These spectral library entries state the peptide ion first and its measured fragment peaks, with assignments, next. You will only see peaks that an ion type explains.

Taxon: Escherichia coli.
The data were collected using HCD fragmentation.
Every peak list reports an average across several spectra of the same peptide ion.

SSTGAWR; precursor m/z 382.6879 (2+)
* 60.045|76% a1
* 74.061|90% imm. T
* 147.077|100% a2
* 159.092|22% imm. W
* 175.072|60% b2
* 175.120|83% y1
* 286.651|20% y5-H2O++
* 361.199|33% y2
* 432.237|31% y3
* 489.259|93% y4
* 590.306|31% y5
P(correct): 0.99

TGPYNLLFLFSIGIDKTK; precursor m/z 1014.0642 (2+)
* 173.130|13% int(SI-CO)
* 201.125|17% int(SI)
* 244.131|17% int(DK)
* 256.131|14% b3
* 375.168|27% int(PYN)
* 376.258|17% y3
* 391.200|17% int(YNL)
* 491.287|23% y4
* 516.212|39% b5-NH3
* 628.311|14% b6-H2O
* 629.297|44% b6-NH3
* 646.323|24% b6
* 661.394|44% y6
* 741.395|12% b7-H2O
* 742.385|26% b7-NH3
* 774.482|15% y7
* 861.510|43% y8
* 889.452|14% b8-NH3
* 935.033|14% y16++
* 1008.580|58% y9
* 1121.670|56% y10
* 1268.735|100% y11
* 1381.823|78% y12
* 1494.908|26% y13
* 1608.943|20% y14
P(correct): 0.99